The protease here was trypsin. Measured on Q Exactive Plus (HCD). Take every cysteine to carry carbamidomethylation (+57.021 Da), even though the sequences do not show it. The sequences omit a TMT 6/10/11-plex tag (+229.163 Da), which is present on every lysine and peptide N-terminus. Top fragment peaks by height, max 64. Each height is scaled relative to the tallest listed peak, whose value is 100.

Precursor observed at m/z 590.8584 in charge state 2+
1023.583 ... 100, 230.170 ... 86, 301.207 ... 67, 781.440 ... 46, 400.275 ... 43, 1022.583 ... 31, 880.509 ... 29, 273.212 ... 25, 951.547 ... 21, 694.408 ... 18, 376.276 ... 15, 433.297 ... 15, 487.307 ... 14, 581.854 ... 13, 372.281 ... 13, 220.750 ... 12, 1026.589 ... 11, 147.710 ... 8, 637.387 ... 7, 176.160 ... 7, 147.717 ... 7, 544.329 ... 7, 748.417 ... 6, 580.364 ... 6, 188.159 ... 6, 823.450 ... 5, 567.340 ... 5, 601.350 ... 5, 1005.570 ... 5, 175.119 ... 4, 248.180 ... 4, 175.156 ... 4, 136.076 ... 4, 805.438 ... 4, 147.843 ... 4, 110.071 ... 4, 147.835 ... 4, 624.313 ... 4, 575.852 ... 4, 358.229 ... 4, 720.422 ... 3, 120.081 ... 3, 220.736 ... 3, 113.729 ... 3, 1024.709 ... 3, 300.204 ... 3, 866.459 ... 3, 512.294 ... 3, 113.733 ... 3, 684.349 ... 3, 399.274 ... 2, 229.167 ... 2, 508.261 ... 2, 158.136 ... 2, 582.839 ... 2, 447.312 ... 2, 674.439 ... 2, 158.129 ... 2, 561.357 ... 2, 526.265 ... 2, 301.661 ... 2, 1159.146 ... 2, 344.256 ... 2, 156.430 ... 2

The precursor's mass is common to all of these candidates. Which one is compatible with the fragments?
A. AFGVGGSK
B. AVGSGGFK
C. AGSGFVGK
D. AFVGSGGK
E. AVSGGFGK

The answer is E.

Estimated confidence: very high
What each peak is: 120.081 [imm. F], 230.170 [intact tag], 273.212 [a1], 301.207 [b1], 372.281 [a2], 376.276 [y1], 400.275 [b2], 433.297 [y2], 487.307 [b3], 544.329 [b4], 580.364 [y3], 581.854 [precursor-18^2], 601.350 [b5], 637.387 [y4], 694.408 [y5], 720.422 [a6], 748.417 [b6], 781.440 [y6], 805.438 [b7], 880.509 [y7]